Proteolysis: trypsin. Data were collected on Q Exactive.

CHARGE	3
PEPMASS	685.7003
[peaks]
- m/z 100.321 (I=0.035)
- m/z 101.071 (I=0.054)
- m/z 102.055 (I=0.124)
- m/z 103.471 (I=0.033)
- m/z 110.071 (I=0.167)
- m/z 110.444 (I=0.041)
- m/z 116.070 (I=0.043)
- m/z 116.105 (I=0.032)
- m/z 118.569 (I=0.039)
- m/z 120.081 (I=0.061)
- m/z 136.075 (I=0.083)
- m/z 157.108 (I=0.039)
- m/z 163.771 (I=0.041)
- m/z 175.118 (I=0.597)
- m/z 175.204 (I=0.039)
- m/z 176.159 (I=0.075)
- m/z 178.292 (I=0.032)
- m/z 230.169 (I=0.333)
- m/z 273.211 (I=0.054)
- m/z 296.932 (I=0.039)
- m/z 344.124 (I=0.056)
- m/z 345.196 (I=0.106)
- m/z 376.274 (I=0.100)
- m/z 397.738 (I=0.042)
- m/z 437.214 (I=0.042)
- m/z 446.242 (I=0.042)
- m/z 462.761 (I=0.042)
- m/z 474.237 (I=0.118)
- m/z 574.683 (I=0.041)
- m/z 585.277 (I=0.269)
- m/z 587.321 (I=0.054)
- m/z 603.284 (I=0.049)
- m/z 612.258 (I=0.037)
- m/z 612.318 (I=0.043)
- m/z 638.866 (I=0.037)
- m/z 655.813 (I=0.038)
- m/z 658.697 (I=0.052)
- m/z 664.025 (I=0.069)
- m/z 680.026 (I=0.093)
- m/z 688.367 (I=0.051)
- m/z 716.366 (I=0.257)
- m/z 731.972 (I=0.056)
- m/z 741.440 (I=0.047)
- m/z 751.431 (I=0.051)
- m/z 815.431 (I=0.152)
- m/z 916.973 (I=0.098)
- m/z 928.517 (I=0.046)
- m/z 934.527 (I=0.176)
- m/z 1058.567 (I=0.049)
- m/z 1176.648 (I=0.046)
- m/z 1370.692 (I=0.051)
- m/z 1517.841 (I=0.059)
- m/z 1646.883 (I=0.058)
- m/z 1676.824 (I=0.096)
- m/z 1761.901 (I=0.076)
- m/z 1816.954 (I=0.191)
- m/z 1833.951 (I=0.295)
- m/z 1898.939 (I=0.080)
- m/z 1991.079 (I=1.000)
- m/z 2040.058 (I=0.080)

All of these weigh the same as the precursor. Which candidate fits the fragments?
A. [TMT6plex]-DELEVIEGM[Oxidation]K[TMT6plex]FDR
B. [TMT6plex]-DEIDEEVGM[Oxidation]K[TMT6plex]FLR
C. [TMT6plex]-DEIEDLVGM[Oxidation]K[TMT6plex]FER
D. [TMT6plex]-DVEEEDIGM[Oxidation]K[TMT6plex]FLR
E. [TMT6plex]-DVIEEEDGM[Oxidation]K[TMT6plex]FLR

A = [TMT6plex]-DELEVIEGM[Oxidation]K[TMT6plex]FDR.

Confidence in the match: confident, 99%
Ion assignments: y1 +R at 175.118; y3 +FD at 437.214; y4(2+) +K[TMT6plex] at 397.738; b1 +[TMT6plex]-D at 345.196; b2 +E at 474.237; b3 +L at 587.321; b4 +E at 716.366; b5 +V at 815.431; b6 +I at 928.517; y1-H2O at 157.108; y6-CH4SO at 934.527; y8-CH4SO at 1176.648; y8-NH3(2+) at 612.318; y11-CH4SO at 1517.841; y12-CH4SO at 1646.883; a2 at 446.242; a4 at 688.367; precursor-NH3(3+) at 680.026; E immonium at 102.055; F immonium at 120.081; whole tag at 230.169